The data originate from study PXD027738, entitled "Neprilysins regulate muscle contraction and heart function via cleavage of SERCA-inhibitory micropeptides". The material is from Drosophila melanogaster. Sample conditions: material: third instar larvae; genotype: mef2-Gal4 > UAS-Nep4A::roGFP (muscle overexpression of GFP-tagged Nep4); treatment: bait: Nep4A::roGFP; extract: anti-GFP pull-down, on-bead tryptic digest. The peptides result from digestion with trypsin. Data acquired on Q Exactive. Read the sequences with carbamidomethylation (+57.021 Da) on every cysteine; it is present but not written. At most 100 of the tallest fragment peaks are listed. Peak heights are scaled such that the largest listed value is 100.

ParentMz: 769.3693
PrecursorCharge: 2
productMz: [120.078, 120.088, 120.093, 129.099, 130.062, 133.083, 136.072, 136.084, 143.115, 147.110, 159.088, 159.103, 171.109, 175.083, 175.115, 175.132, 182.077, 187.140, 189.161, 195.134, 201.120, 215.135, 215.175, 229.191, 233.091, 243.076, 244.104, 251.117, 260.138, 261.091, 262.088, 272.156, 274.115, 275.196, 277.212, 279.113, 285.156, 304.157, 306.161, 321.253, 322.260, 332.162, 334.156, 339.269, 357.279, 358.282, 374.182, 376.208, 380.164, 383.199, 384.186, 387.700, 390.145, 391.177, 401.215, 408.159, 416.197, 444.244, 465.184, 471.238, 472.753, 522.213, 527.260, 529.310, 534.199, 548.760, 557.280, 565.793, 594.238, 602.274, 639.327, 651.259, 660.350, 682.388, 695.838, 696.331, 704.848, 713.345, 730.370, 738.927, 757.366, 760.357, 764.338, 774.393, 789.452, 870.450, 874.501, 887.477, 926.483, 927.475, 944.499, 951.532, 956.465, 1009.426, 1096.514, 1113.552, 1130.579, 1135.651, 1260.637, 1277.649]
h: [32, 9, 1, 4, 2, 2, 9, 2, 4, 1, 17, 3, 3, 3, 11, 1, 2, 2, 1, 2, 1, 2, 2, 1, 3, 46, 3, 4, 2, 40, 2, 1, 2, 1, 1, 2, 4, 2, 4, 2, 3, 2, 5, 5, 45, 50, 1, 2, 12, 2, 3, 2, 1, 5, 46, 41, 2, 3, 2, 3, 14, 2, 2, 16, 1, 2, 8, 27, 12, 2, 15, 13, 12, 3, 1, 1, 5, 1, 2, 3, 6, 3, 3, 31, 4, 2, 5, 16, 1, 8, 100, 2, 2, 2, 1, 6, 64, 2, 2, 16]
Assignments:
ion	m/z
y3 +PER	401.215
y4 +K	529.310
y5 +M	660.350
y6 +N	774.393
y6^2	387.700
y7 +L	887.477
y7^2	444.244
y8 +G	944.499
y8^2	472.753
y9 +W	1130.579
y9^2	565.793
y10 +F	1277.649
y10^2	639.327
y11^2 +M	704.848
b2 +[Acetyl]-SM	261.091
b3 +F	408.159
b4 +W	594.238
b5 +G	651.259
b6 +L	764.338
b8 +NM	1009.426
y3-NH3	384.186
y6-NH3	757.366
y7-NH3	870.450
y8-H2O	926.483
y8-NH3	927.475
y9-NH3	1113.552
y9-NH3^2	557.280
y11-H2O^2	695.838
y11-NH3^2	696.331
b3-H2O	390.145
a3	380.164
precursor-H2O^2	760.357
internal GLN	285.156
internal FW-CO	306.161
internal FW	334.156
internal FWG	391.177
internal GLNM	416.197
internal WGLN	471.238
internal MFWG	522.213
First choice: [Acetyl]-SMFWGLNMKPER, 99%
Calculated monoisotopic mass: 1536.7217 Da | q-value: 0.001 | Taxon: Drosophila melanogaster